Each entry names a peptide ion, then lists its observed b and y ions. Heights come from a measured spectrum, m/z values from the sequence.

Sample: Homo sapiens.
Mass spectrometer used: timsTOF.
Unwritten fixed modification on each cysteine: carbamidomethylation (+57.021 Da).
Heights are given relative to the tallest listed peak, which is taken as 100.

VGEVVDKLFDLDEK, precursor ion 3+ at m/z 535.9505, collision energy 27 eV
385.21 / 27% <b4>
484.28 / 40% <b5>
504.27 / 40% <y4>
611.32 / 35% <y10(2+)>
619.29 / 39% <y5>
660.86 / 49% <y11(2+)>
725.38 / 59% <y12(2+)>
727.40 / 38% <b7>
753.89 / 100% <y13(2+)>
766.36 / 33% <y6>
879.45 / 23% <y7>
1007.54 / 53% <y8>
1122.57 / 6% <y9>
1221.64 / 32% <y10>

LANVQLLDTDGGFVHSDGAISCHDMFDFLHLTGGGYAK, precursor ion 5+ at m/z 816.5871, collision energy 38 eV
299.17 / 79% <b3>
398.24 / 12% <b4>
526.30 / 60% <b5>
653.33 / 64% <y7>
752.47 / 66% <b7>
766.41 / 75% <y8>
836.40 / 62% <y15(2+)>
867.49 / 27% <b8>
903.47 / 49% <y9>
1016.55 / 56% <y10>
1140.59 / 85% <b11>
1206.54 / 100% <y22(2+)>

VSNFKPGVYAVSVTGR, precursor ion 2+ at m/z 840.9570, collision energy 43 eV
301.15 / 69% <b3>
448.22 / 58% <b4>
519.29 / 78% <y5>
576.31 / 30% <b5>
618.36 / 56% <y6>
673.37 / 61% <b6>
689.39 / 56% <y7>
730.39 / 24% <b7>
852.46 / 15% <y8>
951.53 / 36% <y9>
1008.55 / 50% <y10>
1105.60 / 100% <y11>
1233.69 / 26% <y12>

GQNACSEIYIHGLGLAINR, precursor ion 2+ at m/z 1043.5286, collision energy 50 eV
473.28 / 43% <y4>
643.39 / 100% <y6>
747.27 / 43% <b7>
813.49 / 85% <y8>
950.55 / 54% <y9>
1023.42 / 65% <b9>
1136.50 / 43% <b10>
1226.70 / 91% <y11>
1273.56 / 48% <b11>
1339.78 / 23% <y12>

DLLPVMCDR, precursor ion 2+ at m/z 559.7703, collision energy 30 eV
229.12 / 27% <b2>
342.20 / 9% <b3>
450.18 / 7% <y3>
581.22 / 25% <y4>
680.29 / 34% <y5>
777.34 / 100% <y6>
890.42 / 13% <y7>

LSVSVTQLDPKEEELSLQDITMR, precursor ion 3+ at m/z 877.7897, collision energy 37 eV
387.22 / 65% <b4>
407.21 / 87% <y3>
438.73 / 53% <y7(2+)>
520.29 / 44% <y4>
587.34 / 88% <b6>
635.32 / 31% <y5>
713.87 / 45% <b13(2+)>
715.40 / 66% <b7>
763.38 / 77% <y6>
778.40 / 100% <b14(2+)>
828.48 / 39% <b8>
844.93 / 48% <y14(2+)>
878.45 / 54% <b16(2+)>
902.44 / 55% <y15(2+)>
943.51 / 40% <b9>
958.99 / 85% <y16(2+)>
963.49 / 22% <y8>
1056.54 / 77% <b19(2+)>
1073.54 / 68% <y18(2+)>
1076.58 / 9% <y9>
1166.59 / 73% <y20(2+)>
1205.62 / 24% <y10>
1216.12 / 50% <y21(2+)>

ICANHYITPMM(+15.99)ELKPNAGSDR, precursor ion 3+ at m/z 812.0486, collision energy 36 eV
310.14 / 65% <y6(2+)>
377.18 / 60% <y3>
459.20 / 23% <b4>
505.24 / 52% <y5>
601.28 / 100% <b10(2+)>
716.33 / 72% <y7>
731.34 / 82% <y13(2+)>
759.32 / 40% <b6>
781.87 / 51% <y14(2+)>
838.41 / 23% <y15(2+)>
844.43 / 74% <y8>
859.91 / 47% <b14(2+)>
872.41 / 27% <b7>
919.94 / 74% <y16(2+)>
973.46 / 68% <b8>

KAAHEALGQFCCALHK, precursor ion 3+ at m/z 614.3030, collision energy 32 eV
284.17 / 61% <y2>
304.66 / 47% <b6(2+)>
361.20 / 80% <b7(2+)>
394.68 / 92% <y6(2+)>
408.24 / 45% <b4>
453.74 / 62% <b9(2+)>
468.29 / 57% <y4>
532.24 / 60% <y8(2+)>
537.28 / 60% <b5>
560.75 / 60% <y9(2+)>
608.32 / 76% <b6>
628.32 / 100% <y5>
721.40 / 47% <b7>
778.42 / 56% <b8>
785.87 / 47% <y13(2+)>
788.35 / 87% <y6>
821.38 / 6% <y14(2+)>
847.90 / 78% <b15(2+)>
906.48 / 35% <b9>
935.42 / 29% <y7>
1063.48 / 43% <y8>
1120.50 / 35% <y9>

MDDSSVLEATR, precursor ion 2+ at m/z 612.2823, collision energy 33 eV
347.20 / 100% <y3>
362.10 / 79% <b3>
449.13 / 69% <b4>
476.25 / 35% <y4>
589.33 / 52% <y5>
688.40 / 59% <y6>
748.32 / 51% <b7>
775.43 / 54% <y7>
862.46 / 69% <y8>
977.49 / 29% <y9>
1049.45 / 9% <b10>
1092.52 / 22% <y10>

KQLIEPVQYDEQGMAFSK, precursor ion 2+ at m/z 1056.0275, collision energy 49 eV
483.33 / 100% <b4>
612.37 / 76% <b5>
640.31 / 71% <y6>
709.42 / 78% <b6>
768.37 / 67% <y7>
897.41 / 53% <y8>
1012.44 / 86% <y9>
1214.64 / 30% <b10>